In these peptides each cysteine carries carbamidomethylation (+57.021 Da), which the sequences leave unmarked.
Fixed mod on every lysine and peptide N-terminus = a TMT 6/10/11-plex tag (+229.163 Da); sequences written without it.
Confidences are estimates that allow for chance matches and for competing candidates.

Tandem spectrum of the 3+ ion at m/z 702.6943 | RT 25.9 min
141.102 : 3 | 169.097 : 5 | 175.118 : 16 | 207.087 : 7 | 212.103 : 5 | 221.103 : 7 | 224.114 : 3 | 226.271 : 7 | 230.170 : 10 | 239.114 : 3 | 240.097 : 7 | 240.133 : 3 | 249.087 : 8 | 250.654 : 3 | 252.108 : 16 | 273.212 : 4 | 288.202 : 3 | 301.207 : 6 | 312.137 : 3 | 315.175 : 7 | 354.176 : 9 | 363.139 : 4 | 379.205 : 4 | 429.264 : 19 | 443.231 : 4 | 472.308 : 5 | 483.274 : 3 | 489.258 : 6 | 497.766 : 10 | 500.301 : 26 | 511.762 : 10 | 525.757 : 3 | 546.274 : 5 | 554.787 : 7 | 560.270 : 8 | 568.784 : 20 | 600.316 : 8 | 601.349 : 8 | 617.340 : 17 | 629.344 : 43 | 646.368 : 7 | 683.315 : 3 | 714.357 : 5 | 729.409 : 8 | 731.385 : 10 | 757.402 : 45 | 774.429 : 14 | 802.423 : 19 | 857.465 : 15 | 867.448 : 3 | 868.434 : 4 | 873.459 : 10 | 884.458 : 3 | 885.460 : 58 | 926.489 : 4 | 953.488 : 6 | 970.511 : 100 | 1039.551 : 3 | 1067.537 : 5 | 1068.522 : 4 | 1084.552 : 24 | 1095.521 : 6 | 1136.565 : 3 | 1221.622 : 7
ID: AQAEQQHNPAANPTMIR (confident)
PTMs: only the fixed ones | Elemental formula: C85[13C]4H145N28[15N]O28S | Theoretical neutral mass: 2105.0639 Da | Mass error: -1.3 ppm | Explained intensity: 80% | From protein: CCR4-NOT transcription complex subunit 1 (CNOT1, A5YKK6) | Organism: Homo sapiens | Neutral mass: 2105.061 Da
Marked peaks: 141.10 internal PA-CO, 169.10 internal PA, 175.12 y1, 212.10 internal NP, 224.11 internal HN-CO, 230.17 tag ion, 240.13 internal PAA, 252.11 internal HN, 273.21 a1, 288.20 y2, 301.21 b1, 354.18 internal NPAA, 429.26 b2, 443.23 internal PTMI, 472.31 a3, 483.27 b3-NH3, 500.30 b3, 511.76 b7^2, 560.27 b8-NH3^2, 568.78 b8^2, 600.32 y5-NH3, 601.35 a4, 617.34 y5, 629.34 b4, 714.36 y6-NH3, 729.41 a5, 731.39 y6, 757.40 b5, 802.42 y7, 857.47 a6, 867.45 b6-H2O, 868.43 b6-NH3, 873.46 y8, 885.46 b6, 953.49 y9-NH3, 970.51 y9, 1084.55 y10, 1136.57 b8, 1221.62 y11

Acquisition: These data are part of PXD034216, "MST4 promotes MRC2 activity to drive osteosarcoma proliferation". Taxon: Homo sapiens. The digesting enzyme was trypsin. Instrument: Orbitrap Fusion, HCD.